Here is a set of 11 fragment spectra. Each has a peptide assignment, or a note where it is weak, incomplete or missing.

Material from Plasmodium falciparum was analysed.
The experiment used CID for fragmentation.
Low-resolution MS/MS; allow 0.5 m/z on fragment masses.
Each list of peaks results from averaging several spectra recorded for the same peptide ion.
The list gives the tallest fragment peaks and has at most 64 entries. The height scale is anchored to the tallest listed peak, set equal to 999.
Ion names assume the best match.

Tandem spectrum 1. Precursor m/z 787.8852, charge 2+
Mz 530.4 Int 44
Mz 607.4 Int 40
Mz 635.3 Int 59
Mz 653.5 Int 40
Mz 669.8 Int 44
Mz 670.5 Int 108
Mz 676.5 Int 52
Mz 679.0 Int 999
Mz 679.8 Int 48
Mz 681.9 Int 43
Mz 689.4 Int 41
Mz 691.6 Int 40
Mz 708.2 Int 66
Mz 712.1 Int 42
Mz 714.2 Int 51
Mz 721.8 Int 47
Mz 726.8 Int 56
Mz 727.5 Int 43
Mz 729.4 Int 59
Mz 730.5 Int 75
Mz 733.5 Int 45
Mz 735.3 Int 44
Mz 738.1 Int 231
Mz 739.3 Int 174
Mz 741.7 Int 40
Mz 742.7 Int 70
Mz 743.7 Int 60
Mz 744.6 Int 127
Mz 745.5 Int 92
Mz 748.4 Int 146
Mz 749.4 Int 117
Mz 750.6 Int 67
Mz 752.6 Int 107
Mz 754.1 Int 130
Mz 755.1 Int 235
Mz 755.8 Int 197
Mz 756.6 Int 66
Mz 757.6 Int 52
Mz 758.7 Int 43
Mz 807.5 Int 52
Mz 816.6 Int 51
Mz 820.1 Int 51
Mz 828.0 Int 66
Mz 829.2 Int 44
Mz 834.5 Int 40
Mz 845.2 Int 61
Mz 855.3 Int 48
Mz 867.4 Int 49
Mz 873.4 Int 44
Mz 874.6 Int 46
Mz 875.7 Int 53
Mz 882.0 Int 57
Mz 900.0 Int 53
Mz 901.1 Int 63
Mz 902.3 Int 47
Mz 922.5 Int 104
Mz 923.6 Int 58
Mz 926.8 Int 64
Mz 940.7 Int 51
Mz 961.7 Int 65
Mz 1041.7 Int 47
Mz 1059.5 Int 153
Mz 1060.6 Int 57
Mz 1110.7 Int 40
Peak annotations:
ion	m/z
y6	708.2
y8	922.5
y9	1059.5
y12++	679.0
y13++	752.6
b8	867.4
b6-H2O	635.3
y8 iso1	923.6
y9 iso1	1060.6
Best hit: AFPSLHDVTNMQSK
Match probability: 99%
Other possibilities: none

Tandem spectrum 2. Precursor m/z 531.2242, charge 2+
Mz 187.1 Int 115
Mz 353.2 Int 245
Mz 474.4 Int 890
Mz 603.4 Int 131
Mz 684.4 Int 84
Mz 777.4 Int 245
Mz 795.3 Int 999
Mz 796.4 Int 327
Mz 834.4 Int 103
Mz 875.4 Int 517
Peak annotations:
ion	m/z
y7	875.4
b2	187.1
y7-H3PO4	777.4
Best hit: SVS(+79.97)NTNFGR
Match probability: 30%
Other possibilities: SVSNT(+79.97)NFGR 30%; something else 40%
The doubt is over which residue is modified.

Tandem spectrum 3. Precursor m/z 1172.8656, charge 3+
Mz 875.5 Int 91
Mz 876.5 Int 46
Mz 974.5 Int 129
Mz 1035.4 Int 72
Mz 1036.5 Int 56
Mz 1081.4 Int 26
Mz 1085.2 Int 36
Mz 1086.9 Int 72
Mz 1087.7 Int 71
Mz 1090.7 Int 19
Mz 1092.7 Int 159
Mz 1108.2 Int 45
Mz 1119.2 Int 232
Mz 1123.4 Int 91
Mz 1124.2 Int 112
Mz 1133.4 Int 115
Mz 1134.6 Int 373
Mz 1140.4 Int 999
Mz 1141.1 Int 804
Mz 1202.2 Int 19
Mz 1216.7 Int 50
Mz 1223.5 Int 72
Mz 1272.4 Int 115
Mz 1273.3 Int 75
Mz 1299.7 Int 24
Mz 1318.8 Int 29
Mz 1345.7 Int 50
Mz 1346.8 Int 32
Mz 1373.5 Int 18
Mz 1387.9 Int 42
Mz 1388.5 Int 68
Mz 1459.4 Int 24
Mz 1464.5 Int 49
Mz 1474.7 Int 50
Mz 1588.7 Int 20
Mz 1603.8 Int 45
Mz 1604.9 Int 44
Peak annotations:
ion	m/z
y7	875.5
y8	974.5
y10	1216.7
y11	1345.7
y12	1474.7
y13	1603.8
b9	1035.4
y29-H2O+++	1124.2
b13-H3PO4	1388.5
b15-H3PO4	1588.7
b25-H3PO4++	1387.9
b22++ or b23-H3PO4++	1272.4
precursor-H3PO4+++	1140.4
y7 iso1	876.5
b9 iso1	1036.5
y11 iso1	1346.8
y13 iso1	1604.9
Best hit: KTM(+15.99)DEEIGDQGS(+79.97)VAEKVEEEELVTEEVIER
Match probability: 75%
Other possibilities: KT(+79.97)M(+15.99)DEEIGDQGSVAEKVEEEELVTEEVIER 15%
The doubt is over which residue is modified.

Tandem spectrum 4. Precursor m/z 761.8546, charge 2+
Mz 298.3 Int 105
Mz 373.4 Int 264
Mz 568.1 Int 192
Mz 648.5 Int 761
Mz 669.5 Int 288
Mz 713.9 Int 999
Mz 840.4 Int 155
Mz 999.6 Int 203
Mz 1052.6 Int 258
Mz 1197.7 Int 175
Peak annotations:
ion	m/z
y3	373.4
y11++	648.5
y7-H3PO4	669.5
y11-H3PO4	1197.7
b10-H3PO4	1052.6
y10++ or a5	568.1
Best hit: VKC(+57.02)HAC(+57.02)VGGT(+79.97)VVR
Match probability: 90%
Other possibilities: none

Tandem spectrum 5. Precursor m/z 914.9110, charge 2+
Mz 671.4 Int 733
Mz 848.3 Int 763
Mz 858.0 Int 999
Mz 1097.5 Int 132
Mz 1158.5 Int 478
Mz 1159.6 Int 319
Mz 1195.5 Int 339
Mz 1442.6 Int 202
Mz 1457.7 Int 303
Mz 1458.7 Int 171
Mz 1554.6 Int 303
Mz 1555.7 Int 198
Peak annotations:
ion	m/z
y9	1158.5
y12	1457.7
b6	671.4
b10	1195.5
b13	1554.6
b10-H3PO4	1097.5
y9 iso1	1159.6
y12 iso1	1458.7
b13 iso1	1555.7
Best hit: KQDALDNT(+79.97)NDMDLKK
Match probability: 90%
Other possibilities: none

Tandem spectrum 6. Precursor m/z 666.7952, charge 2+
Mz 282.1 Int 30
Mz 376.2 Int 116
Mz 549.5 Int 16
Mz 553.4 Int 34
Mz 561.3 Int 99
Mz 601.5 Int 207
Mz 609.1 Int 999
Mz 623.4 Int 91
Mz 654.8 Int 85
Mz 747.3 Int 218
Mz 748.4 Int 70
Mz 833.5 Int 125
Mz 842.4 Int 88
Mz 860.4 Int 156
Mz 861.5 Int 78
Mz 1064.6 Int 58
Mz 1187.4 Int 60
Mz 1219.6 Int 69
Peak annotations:
ion	m/z
y10	1219.6
y9-H3PO4	1064.6
y10-H3PO4++	561.3
y10-H2O++	601.5
b7-H3PO4	747.3
b8-H3PO4	860.4
b7-H3PO4 iso1	748.4
b8-H3PO4 iso1	861.5
Best hit: IGS(+79.97)YNTELNNK
Match probability: 50%
Other possibilities: IGSYNT(+79.97)ELNNK 40%
The doubt is over which residue is modified.

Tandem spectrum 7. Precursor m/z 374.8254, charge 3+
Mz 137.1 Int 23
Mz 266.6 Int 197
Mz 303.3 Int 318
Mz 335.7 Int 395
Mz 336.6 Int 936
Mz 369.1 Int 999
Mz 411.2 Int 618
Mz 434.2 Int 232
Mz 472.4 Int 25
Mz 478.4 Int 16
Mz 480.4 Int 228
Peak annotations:
ion	m/z
y3	411.2
y7++	480.4
b3	434.2
b4-NH3++ or b4-H2O++	266.6
precursor-H2O+++	369.1
Best hit: YRNDYS(+79.97)PK
Match probability: 80%
Other possibilities: YRNDY(+79.97)SPK 5%
The doubt is over which residue is modified.

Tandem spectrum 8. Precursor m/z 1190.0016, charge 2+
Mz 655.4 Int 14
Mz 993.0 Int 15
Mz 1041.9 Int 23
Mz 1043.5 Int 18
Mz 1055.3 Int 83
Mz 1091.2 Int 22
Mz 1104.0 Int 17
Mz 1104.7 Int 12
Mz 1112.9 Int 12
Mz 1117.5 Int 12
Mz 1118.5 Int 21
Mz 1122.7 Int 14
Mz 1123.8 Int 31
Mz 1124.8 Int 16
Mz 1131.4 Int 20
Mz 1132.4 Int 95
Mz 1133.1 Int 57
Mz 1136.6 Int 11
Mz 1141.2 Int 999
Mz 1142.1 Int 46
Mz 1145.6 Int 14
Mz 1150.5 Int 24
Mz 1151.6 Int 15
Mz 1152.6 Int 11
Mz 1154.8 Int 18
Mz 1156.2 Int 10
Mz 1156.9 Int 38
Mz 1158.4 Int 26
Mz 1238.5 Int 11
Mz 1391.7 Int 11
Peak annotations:
ion	m/z
y9	1158.4
y17-H3PO4++	1055.3
b11-H3PO4	1238.5
precursor-H3PO4++	1141.2
Best hit: GDLYLNS(+79.97)QYSDMEKHEDVR
Match probability: 55%
Other possibilities: GDLYLNSQYS(+79.97)DMEKHEDVR 30%; GDLY(+79.97)LNSQYSDMEKHEDVR 5%
The doubt is over which residue is modified.

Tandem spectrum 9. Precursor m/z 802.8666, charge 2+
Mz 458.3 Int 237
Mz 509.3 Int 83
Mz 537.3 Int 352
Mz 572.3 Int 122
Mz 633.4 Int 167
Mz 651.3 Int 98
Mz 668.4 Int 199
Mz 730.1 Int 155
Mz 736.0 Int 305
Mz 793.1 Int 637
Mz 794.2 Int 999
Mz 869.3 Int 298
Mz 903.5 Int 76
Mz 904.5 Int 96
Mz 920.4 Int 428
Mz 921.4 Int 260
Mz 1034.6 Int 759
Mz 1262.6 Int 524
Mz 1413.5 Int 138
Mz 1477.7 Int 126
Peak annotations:
ion	m/z
y8	920.4
y9	1034.6
y11	1262.6
b4	458.3
y8-NH3	903.5
b6-NH3	668.4
b8-NH3	869.3
b13-NH3	1413.5
precursor-H2O++	794.2
y8 iso1	921.4
Best hit: NNNDINNSSDTLQR
Match probability: 90%
Other possibilities: none

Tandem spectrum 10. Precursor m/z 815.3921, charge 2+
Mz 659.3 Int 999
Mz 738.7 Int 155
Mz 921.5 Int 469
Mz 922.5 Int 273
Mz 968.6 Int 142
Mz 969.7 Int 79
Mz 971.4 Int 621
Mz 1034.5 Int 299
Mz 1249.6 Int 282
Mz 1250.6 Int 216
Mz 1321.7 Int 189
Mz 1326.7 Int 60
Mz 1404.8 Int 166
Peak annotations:
ion	m/z
y5	659.3
y7	921.5
y8	1034.5
y10	1249.6
b9	971.4
b12	1326.7
y7 iso1	922.5
y10 iso1	1250.6
Best hit: HATASQLFDHFAER
Match probability: 90%
Other possibilities: none

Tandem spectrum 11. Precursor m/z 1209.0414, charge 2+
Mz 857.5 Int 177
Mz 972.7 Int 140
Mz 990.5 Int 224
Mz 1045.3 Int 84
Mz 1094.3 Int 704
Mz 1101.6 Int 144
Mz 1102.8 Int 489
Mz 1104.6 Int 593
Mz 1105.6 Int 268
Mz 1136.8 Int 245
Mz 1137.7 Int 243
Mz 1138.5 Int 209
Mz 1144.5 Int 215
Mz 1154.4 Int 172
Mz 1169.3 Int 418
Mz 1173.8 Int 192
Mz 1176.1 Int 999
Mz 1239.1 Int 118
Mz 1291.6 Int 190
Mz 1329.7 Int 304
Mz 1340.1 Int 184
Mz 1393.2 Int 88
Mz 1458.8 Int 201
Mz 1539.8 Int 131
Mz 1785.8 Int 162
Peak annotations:
ion	m/z
y9	1104.6
b8	990.5
y7-NH3	857.5
y12-H3PO4	1329.7
y13-H3PO4	1458.8
y13-NH3	1539.8
y19-H3PO4++	1102.8
b16-H3PO4	1785.8
y9 iso1	1105.6
Best hit: DQNVFEKEGS(+79.97)VTEQLVEEEK
Match probability: 80%
Other possibilities: DQNVFEKEGSVT(+79.97)EQLVEEEK 5%
The doubt is over which residue is modified.